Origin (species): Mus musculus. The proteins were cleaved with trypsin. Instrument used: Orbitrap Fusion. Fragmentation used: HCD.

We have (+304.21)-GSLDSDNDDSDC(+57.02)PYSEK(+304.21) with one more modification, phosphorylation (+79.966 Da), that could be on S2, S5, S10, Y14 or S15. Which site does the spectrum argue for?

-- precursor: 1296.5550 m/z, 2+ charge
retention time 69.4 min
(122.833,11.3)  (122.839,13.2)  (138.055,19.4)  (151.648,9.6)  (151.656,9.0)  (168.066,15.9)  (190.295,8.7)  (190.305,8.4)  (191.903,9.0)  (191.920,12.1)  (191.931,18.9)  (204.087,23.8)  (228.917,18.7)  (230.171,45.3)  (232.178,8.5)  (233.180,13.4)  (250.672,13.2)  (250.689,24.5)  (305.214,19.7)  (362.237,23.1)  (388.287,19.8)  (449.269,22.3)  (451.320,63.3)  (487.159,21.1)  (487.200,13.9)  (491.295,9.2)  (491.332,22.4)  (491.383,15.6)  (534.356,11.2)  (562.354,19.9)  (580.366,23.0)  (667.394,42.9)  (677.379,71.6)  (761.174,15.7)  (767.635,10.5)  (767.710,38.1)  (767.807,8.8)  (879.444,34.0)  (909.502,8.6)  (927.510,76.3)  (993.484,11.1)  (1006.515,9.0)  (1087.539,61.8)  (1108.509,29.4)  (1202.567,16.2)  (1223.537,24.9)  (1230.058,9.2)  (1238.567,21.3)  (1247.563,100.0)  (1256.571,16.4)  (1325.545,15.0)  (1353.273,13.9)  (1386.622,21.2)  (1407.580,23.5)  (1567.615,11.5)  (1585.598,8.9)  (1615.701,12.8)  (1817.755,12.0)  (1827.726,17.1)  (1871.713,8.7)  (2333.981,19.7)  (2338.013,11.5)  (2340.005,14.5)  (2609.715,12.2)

The peptide is (+304.21)-GSLDSDNDDS(+79.97)DC(+57.02)PYSEK(+304.21); the site is S10. Evidence: y5 at 927.510, y6 at 1087.539 and y7 at 1202.567. Fits S10. Does not fit Y14. It is S10, and not S5, that fits b6 at 879.444, b8 at 1108.509 and b9 at 1223.537. Placement on S10 fits y3 at 667.394, y5 at 927.510 and y6 at 1087.539; placement on S15 does not.

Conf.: almost certain
Peaks accounted for:
1247.563,parent-H3PO4 2+
927.510,y5
677.379,b4
451.320,y1
1087.539,y6
667.394,y3
879.444,b6
1108.509,b8
1223.537,b9
1407.580,b11-H3PO4
362.237,b1
580.366,y2
449.269,b2
1386.622,y9-H3PO4
562.354,b3
305.214,cleaved tag
1827.726,b14-H3PO4
1202.567,y7
1615.701,y11-H3PO4
1817.755,y13-H3PO4
1567.615,b12-H3PO4
534.356,a3
993.484,b7
909.502,y5-H2O